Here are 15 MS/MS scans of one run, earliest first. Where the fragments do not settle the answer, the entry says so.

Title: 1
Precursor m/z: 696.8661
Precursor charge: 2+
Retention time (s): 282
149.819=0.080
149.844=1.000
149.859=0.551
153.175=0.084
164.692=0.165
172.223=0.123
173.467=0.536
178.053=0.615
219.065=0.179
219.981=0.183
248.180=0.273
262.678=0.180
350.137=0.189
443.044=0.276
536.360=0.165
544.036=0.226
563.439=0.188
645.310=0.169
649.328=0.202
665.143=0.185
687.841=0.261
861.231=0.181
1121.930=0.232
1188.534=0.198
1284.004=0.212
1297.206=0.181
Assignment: none found
Observed mass: 1391.718 Da

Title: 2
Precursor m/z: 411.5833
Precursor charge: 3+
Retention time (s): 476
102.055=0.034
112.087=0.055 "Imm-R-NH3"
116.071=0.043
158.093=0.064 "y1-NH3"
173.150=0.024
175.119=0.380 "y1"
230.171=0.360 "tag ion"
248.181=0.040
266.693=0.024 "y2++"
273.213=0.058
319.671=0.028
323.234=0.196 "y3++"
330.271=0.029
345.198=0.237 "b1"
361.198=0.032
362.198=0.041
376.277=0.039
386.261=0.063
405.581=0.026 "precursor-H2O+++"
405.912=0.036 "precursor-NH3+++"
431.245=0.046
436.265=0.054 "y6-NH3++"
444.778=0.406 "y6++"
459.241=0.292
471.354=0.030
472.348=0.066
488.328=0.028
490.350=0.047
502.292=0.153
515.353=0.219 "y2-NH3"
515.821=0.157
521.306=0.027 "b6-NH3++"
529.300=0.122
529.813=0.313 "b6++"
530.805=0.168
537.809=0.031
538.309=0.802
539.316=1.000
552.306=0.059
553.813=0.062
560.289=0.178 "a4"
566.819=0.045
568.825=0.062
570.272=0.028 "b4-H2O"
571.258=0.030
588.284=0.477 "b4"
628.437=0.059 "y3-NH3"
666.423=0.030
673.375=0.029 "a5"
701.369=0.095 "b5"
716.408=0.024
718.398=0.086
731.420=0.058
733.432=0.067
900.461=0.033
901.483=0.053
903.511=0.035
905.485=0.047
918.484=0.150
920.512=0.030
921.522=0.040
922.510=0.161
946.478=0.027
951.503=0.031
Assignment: [TMT6plex]-DADGIK[TMT6plex]R
Reliability: 30%
Other possibilities: none
Observed mass: 1231.728 Da

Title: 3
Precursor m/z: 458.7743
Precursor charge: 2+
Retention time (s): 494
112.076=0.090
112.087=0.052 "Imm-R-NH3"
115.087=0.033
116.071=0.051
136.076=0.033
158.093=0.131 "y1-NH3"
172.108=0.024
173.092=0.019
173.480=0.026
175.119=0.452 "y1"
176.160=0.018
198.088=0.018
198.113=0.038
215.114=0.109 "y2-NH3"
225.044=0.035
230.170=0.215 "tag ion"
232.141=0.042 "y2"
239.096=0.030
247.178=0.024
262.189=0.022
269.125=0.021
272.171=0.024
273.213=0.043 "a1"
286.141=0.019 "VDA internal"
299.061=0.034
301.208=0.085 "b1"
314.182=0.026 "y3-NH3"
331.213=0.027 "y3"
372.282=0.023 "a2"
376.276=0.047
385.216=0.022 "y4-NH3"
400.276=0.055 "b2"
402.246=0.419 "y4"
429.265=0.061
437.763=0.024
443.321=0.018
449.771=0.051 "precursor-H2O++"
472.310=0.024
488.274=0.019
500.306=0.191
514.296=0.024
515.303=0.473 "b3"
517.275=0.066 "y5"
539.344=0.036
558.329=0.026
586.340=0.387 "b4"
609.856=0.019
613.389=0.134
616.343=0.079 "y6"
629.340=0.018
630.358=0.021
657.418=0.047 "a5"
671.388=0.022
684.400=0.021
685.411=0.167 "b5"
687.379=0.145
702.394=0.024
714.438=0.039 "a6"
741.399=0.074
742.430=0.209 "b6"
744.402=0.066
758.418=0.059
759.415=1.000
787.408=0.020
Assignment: [TMT6plex]-AVDAVGR
Reliability: 90%
Other possibilities: none
Elemental formula: C36[13C]4H70N11[15N]O12; Theoretical neutral mass: 915.5341 Da; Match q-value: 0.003; Observed mass: 915.534 Da

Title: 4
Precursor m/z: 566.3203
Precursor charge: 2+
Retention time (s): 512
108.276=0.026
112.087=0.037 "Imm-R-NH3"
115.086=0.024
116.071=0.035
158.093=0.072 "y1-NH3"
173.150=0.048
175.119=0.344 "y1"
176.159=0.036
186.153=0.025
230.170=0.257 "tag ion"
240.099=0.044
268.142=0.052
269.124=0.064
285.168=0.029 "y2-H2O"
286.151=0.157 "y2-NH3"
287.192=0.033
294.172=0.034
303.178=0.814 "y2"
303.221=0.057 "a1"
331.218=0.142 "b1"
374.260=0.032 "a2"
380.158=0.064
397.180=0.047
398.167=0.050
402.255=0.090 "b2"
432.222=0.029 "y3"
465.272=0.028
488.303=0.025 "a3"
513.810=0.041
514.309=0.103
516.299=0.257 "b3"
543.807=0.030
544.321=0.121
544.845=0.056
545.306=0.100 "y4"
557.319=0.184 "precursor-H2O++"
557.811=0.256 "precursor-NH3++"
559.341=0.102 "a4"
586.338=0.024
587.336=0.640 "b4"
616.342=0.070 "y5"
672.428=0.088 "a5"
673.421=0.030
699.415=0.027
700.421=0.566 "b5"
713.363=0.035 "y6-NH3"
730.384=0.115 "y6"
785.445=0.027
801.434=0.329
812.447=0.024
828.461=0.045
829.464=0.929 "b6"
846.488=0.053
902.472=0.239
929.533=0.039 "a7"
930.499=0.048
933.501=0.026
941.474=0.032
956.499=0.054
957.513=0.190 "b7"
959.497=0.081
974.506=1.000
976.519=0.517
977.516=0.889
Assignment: [TMT6plex]-TANALEQR
Reliability: 98%
Other possibilities: none
Elemental formula: C44[13C]4H83N14[15N]O16; Theoretical neutral mass: 1130.6247 Da; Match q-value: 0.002; Observed mass: 1130.626 Da

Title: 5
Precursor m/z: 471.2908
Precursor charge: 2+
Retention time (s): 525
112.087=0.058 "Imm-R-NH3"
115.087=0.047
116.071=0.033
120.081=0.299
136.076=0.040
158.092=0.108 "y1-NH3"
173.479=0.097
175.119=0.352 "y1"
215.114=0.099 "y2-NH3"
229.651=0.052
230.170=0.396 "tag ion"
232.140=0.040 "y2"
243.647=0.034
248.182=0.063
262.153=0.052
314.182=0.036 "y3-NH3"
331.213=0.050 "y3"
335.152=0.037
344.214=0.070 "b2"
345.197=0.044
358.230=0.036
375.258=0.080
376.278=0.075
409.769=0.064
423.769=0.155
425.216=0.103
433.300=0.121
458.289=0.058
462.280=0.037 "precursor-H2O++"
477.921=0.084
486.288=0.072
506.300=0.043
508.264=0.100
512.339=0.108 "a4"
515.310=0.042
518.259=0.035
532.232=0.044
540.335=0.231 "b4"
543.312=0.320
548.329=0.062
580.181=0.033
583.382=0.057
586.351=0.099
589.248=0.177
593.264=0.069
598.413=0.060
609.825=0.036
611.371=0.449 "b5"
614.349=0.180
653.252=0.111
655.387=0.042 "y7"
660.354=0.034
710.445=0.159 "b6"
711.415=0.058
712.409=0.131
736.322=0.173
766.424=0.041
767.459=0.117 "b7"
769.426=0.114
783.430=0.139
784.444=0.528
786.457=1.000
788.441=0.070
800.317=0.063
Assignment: [TMT6plex]-GGPVAVGR
Reliability: 80%
Other possibilities: none
Observed mass: 940.567 Da

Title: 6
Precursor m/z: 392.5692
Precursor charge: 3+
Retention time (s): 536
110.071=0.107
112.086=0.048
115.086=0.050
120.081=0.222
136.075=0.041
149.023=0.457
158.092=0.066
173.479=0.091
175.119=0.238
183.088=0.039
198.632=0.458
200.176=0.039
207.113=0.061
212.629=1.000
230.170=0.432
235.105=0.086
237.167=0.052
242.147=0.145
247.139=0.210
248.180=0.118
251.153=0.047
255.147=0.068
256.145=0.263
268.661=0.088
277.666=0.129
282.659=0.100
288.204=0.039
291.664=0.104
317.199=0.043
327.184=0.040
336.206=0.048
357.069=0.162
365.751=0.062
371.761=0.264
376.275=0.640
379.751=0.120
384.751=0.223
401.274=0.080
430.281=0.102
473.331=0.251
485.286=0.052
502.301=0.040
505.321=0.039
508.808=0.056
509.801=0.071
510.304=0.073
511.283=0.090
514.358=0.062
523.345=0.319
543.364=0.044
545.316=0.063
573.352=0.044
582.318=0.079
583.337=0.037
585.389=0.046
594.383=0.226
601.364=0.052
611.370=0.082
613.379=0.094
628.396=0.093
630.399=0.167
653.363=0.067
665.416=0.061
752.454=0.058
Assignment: not identified
Observed mass: 1174.686 Da

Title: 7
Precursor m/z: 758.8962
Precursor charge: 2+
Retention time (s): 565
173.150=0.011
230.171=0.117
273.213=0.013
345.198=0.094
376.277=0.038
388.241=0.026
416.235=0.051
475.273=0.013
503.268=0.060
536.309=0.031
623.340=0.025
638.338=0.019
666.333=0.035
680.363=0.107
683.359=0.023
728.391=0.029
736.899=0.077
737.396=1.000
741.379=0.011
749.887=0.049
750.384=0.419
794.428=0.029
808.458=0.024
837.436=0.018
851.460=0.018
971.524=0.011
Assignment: unknown
Observed mass: 1515.778 Da

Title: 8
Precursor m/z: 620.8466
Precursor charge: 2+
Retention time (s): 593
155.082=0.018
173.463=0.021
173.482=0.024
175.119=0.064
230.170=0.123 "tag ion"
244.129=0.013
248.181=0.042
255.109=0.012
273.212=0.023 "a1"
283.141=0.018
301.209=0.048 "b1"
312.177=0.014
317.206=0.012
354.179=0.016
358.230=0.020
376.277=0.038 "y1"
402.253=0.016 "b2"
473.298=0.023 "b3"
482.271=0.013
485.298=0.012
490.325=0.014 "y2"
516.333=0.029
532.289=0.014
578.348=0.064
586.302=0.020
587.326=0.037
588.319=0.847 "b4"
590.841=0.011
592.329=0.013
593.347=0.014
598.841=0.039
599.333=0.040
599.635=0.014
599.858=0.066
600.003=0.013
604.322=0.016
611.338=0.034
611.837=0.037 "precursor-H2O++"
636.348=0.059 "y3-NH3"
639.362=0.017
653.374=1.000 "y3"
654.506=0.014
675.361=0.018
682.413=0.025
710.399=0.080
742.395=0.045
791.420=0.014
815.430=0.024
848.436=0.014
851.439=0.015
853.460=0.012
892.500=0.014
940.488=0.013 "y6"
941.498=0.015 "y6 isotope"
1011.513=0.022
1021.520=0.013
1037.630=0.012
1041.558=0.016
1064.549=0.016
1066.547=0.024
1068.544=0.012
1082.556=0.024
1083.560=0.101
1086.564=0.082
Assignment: [TMT6plex]-ATADYNK[TMT6plex]
Reliability: 40%
Other possibilities: none
Observed mass: 1239.679 Da

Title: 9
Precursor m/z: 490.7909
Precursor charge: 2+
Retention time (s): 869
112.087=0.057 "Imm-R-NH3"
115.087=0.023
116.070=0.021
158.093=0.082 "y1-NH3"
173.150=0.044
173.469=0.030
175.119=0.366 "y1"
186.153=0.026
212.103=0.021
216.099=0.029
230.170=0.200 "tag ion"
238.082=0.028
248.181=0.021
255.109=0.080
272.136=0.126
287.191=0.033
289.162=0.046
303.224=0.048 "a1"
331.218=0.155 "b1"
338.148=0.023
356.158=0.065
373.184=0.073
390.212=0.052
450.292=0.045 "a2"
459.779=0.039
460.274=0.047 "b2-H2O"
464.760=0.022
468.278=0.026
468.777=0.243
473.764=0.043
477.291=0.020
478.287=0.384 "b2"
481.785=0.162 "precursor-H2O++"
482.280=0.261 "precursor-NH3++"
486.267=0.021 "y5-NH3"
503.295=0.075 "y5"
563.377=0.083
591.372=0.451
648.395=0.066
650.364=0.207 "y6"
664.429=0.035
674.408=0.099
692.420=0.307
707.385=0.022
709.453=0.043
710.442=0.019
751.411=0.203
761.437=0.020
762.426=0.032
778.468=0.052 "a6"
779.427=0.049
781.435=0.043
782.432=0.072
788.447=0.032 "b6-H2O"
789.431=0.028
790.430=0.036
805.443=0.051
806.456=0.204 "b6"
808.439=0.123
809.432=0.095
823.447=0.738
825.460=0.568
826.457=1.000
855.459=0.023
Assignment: [TMT6plex]-TFSAAVR
Reliability: 35%
Other possibilities: none
Observed mass: 979.567 Da

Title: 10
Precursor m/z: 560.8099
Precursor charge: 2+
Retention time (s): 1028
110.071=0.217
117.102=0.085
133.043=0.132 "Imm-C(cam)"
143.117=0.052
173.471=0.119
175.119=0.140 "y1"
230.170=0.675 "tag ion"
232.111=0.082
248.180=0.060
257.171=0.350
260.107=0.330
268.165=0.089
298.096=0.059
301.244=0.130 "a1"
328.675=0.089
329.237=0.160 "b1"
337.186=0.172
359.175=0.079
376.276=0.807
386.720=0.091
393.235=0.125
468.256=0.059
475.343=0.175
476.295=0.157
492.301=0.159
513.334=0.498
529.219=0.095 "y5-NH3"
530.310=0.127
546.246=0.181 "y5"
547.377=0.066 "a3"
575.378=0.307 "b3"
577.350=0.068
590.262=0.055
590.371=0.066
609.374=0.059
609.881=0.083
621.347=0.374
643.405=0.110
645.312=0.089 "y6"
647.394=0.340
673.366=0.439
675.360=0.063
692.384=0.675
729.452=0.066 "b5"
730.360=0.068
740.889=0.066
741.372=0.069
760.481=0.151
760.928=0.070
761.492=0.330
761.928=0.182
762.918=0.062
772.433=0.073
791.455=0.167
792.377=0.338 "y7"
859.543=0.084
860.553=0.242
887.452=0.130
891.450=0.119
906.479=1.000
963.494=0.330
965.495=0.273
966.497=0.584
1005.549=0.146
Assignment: [TMT6plex]-VFVPGC[Carbamidomethyl]GR
Reliability: 80%
Other possibilities: none
Observed mass: 1119.605 Da
Probable second peptide in the scan: [TMT6plex]-YVEAVDVC[Carbamidomethyl]HK[TMT6plex] [z=3] - y1 376.276, b2 492.301, y2 513.334, b3 621.347, y3 673.366, b4 692.384, y4 772.433, b6 906.479, b7 1005.549

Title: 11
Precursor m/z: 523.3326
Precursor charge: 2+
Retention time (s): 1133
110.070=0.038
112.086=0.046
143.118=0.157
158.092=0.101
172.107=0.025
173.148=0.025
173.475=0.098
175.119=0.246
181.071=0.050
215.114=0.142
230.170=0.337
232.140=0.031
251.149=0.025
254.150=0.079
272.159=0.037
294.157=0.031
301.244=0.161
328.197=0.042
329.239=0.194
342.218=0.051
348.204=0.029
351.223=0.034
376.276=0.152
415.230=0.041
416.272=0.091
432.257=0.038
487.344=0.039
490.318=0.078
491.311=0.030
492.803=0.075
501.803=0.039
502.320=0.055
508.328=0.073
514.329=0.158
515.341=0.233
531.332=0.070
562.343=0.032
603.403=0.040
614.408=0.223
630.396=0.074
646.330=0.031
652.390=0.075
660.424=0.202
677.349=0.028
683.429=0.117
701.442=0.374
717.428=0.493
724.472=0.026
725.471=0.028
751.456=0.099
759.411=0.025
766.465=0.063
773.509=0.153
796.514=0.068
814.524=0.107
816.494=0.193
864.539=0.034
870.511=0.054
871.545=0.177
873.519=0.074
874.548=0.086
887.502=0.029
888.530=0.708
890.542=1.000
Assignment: no peptide assigned
Observed mass: 1044.651 Da

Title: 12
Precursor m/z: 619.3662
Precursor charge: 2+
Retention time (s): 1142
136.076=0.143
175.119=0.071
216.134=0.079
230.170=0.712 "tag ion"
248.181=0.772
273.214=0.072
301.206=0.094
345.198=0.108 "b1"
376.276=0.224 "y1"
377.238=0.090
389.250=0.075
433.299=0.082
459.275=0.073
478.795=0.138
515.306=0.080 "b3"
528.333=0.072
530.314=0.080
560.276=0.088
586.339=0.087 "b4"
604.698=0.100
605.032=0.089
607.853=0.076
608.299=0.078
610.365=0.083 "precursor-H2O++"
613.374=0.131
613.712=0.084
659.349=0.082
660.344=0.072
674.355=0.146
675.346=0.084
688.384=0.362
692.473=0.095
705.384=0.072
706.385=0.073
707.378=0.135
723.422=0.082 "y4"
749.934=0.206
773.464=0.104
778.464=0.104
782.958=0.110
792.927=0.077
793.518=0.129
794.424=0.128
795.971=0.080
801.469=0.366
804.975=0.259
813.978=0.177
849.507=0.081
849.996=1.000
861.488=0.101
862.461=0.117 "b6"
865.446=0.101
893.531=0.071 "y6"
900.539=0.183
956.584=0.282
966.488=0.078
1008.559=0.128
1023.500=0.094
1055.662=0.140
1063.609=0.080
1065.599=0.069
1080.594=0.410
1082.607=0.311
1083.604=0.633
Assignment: [TMT6plex]-DVAAFEK[TMT6plex]
Reliability: 30%
Other possibilities: none
Observed mass: 1236.718 Da

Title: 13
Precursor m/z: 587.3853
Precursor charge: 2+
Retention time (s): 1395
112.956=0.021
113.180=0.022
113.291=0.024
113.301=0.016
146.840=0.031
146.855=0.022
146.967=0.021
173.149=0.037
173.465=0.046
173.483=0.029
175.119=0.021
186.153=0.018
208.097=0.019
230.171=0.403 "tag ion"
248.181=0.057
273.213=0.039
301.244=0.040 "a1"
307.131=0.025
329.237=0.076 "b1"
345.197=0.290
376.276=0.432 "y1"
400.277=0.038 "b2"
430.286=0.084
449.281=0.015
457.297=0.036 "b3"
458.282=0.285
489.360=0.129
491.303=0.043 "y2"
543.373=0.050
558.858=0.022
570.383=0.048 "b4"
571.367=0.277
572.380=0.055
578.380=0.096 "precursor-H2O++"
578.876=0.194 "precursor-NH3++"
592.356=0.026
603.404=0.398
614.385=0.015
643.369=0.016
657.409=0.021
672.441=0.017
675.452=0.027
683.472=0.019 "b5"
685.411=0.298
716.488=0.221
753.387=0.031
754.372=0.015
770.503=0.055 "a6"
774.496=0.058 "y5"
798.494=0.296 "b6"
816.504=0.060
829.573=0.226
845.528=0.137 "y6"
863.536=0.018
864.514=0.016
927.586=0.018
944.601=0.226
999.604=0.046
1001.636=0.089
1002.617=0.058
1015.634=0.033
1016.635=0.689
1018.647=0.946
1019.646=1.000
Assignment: [TMT6plex]-VAGILDK[TMT6plex]
Reliability: 70%
Other possibilities: none
Observed mass: 1172.756 Da

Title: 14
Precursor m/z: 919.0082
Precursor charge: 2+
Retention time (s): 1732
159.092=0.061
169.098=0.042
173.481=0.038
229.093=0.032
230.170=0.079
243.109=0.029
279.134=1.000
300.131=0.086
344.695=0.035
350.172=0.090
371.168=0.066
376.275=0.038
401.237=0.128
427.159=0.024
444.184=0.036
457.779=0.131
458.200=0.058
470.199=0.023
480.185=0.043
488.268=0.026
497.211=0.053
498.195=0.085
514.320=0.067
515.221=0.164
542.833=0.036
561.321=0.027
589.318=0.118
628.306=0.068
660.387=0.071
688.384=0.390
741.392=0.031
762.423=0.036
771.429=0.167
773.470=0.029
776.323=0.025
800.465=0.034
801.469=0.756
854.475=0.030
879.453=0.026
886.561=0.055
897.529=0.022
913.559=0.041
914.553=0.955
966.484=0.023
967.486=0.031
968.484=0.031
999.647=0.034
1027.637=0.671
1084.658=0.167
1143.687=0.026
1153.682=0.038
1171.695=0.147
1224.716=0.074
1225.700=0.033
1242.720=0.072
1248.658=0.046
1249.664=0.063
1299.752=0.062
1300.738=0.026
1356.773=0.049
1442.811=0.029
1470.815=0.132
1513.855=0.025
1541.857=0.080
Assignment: none found
Observed mass: 1836.002 Da

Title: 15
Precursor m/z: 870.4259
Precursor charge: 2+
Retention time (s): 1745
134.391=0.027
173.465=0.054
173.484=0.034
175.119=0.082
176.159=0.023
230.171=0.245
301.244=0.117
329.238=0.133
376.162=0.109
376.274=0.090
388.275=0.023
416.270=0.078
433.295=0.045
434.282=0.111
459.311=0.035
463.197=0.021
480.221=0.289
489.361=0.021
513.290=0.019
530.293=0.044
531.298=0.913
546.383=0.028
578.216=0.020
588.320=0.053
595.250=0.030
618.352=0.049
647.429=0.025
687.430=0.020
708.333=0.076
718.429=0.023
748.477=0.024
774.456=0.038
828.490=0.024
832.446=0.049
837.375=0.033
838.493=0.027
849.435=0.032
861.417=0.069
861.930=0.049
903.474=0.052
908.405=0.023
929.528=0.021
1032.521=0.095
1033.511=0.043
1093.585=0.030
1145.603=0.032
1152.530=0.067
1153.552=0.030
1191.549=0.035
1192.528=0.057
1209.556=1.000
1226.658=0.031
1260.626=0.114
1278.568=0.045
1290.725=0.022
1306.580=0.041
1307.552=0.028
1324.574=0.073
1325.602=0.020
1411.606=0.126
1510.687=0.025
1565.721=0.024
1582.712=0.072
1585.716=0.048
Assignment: unknown
Observed mass: 1738.837 Da

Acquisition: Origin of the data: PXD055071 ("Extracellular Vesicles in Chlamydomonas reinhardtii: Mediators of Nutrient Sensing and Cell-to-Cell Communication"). The sample was prepared from Chlamydomonas reinhardtii. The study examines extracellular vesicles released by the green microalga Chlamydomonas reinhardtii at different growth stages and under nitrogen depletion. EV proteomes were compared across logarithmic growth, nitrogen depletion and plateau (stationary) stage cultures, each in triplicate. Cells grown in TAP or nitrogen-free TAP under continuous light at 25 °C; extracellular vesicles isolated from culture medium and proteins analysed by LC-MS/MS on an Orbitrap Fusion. Conditions of this sample: material: extracellular vesicles from culture medium. Digestion protease: trypsin. The mass spectrometer used was Orbitrap Fusion, with HCD as the fragmentation method.